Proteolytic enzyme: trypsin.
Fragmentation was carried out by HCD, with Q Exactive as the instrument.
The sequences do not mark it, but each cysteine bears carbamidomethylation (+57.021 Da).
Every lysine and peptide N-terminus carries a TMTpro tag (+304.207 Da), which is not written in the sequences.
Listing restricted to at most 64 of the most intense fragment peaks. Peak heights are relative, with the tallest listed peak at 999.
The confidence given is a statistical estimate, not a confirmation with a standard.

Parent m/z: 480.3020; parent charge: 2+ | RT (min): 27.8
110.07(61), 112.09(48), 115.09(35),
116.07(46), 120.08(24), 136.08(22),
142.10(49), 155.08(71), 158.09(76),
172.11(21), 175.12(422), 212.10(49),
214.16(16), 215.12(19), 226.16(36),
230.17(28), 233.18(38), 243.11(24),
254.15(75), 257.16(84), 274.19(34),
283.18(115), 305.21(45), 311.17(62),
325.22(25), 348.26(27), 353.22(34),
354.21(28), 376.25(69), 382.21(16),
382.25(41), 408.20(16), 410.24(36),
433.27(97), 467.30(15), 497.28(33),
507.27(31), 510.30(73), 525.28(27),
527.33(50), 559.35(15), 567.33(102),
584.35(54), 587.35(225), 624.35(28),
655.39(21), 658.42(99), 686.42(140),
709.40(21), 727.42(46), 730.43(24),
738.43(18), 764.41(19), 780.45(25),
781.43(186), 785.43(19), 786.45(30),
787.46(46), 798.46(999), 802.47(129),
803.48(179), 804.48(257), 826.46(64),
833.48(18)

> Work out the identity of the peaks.
ion	m/z
y1 +R	175.12
y2 +V	274.19
y5 +PGV	527.33
y6 +G	584.35
b1 +A	376.25
b2 +G	433.27
b4 +PG	587.35
b5 +V	686.42
y1-NH3	158.09
y2-NH3	257.16
y5-NH3	510.30
y6-NH3	567.33
a1	348.26
a4	559.35
a5	658.42
internal-GPG	212.10
internal-PGV	254.15
internal-GPGV	311.17
internal-PGVV	353.22
imm(R-NH3)	112.09
whole tag	305.21

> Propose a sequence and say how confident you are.
AGPGVVR (very strong, 98%)

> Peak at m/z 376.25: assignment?
Peak m/z 376.25 -> b1: the first residue (A), charge 1+.